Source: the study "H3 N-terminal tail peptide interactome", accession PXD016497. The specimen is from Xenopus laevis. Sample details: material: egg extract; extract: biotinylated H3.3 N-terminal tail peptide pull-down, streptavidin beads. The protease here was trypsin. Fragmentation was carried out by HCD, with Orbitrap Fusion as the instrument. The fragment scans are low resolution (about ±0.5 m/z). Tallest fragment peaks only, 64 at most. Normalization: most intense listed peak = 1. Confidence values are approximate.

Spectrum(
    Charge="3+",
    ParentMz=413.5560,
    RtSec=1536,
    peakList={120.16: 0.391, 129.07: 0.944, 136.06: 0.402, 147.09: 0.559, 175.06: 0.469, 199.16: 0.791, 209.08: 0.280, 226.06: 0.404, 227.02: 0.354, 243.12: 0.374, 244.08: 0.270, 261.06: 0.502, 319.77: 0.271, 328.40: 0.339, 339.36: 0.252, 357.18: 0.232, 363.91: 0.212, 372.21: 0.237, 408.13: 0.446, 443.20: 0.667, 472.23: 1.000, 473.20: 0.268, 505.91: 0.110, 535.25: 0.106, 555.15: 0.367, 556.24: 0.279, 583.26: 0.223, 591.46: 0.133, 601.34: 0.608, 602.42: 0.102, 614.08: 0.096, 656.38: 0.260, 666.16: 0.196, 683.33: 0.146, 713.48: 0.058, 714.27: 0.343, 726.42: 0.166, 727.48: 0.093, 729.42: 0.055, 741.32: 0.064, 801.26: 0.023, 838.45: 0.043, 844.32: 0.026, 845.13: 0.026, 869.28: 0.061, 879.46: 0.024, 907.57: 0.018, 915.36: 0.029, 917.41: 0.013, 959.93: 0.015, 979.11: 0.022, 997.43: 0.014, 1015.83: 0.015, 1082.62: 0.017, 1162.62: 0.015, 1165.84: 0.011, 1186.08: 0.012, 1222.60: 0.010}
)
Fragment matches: F immonium 120.16, y1-H2O 129.07, y1 147.09, b2-NH3 226.06, b2 243.12, y2 261.06, b3 372.21, y3 408.13, b4 443.20, y4 555.15, y5 683.33
Proposed peptide: NKEAIQFFNK - almost certain, 99%
Chemical formula: C57H87N15O16
Precursor error: +0.5 ppm
Bonds covered: 8 of 9
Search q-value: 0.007